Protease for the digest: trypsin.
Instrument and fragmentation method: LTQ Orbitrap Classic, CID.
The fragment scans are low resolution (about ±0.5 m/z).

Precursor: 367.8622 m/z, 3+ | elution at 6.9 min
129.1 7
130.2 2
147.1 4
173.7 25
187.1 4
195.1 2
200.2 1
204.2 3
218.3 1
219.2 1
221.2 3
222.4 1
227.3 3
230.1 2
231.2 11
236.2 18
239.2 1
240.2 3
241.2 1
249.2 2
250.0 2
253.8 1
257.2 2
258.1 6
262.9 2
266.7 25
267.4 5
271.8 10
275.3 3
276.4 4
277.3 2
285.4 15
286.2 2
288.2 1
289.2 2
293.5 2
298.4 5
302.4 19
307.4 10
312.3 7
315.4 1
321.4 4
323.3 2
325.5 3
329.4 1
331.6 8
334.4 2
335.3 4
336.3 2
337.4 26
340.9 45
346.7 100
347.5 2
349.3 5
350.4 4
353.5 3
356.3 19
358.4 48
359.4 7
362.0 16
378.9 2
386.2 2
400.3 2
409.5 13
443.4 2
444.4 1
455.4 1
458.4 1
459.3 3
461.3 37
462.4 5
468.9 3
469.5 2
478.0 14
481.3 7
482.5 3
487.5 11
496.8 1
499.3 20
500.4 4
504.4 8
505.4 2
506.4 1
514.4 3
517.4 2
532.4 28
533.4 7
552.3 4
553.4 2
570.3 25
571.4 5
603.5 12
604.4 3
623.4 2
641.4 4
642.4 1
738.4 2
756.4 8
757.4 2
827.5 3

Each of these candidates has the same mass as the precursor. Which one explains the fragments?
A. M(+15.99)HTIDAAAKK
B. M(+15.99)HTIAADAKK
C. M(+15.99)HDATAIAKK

Answer B: M(+15.99)HTIAADAKK.

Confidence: near certain
Ions assigned: y1 at 147.1; y3^2 at 173.7; y4^2 at 231.2; y5^2 at 266.7; y2 at 275.3; y6^2 at 302.4; prec-H2O^3 at 362.0; b3 at 386.2; y8^2 at 409.5; y4-H2O at 443.4; y4 at 461.3; y4+i at 462.4; y9^2 at 478.0; b4-H2O at 481.3; b4-H2O+i at 482.5; b4 at 499.3; b4+i at 500.4; y5 at 532.4; y5+i at 533.4; b5-H2O at 552.3; b5-H2O+i at 553.4; b5 at 570.3; b5+i at 571.4; y6 at 603.5; y6+i at 604.4; b6 at 641.4; b6+i at 642.4; b7 at 756.4; b7+i at 757.4; b8 at 827.5